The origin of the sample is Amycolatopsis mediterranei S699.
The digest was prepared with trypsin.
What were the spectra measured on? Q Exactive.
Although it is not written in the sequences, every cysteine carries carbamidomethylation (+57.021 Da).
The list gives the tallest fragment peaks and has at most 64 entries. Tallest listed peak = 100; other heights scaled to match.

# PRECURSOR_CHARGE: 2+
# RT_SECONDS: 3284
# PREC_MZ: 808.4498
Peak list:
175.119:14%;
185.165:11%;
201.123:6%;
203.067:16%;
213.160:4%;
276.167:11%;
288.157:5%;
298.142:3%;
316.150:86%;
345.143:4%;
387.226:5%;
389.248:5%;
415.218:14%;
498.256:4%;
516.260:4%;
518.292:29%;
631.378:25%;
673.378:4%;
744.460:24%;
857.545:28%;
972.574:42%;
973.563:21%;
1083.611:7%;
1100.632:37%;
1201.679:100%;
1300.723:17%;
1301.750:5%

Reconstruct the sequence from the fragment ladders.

Precursor m/z 808.4498, charge 2+, neutral mass 1614.885 Da.

y ions in order from the C-terminus, measured from water plus a proton (19.018):
y1 175.119: +156.101 = R
y2 276.167: +101.048 = T
y3 389.248: +113.081 = L/I
y4 518.292: +129.044 = E
y5 631.378: +113.086 = L/I
y6 744.460: +113.082 = L/I
y7 857.545: +113.085 = L/I
y8 972.574: +115.029 = D
y9 1100.632: +128.058 = Q
y10 1201.679: +101.047 = T
Last y ion to whole peptide (MH+): 414.21 = residues left unassigned

Reading from the N-terminal end, the b series starts at a proton (1.007):
b2 203.067: +202.060 = a gap (could be A + M, or D + S, in either order)
b3 316.150: +113.083 = L/I
b4 415.218: +99.068 = V
b5 516.260: +101.042 = T

The steps fix [202.060 Da]LVTQDLLLELTR, where a mass stands for residues that they leave open. Each L may be isoleucine.

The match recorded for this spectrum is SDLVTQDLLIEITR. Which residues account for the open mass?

202.060: SD, 202.059 by calculation
Calculated mass 1614.883 Da; observed 1614.885 Da.

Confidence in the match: 0.99
Annotated peaks: 1201.679 y10, 316.150 b3, 972.574 y8, 1100.632 y9, 518.292 y4, 857.545 y7, 631.378 y5, 744.460 y6, 203.067 b2, 175.119 y1, 415.218 b4, 185.165 internal LV-CO, 276.167 y2, 1083.611 y9-NH3, 201.123 internal VT, 387.226 a4, 288.157 a3, 389.248 y3, 345.143 internal TQD, 498.256 b5-H2O, 213.160 internal LV, 516.260 b5, 298.142 b3-H2O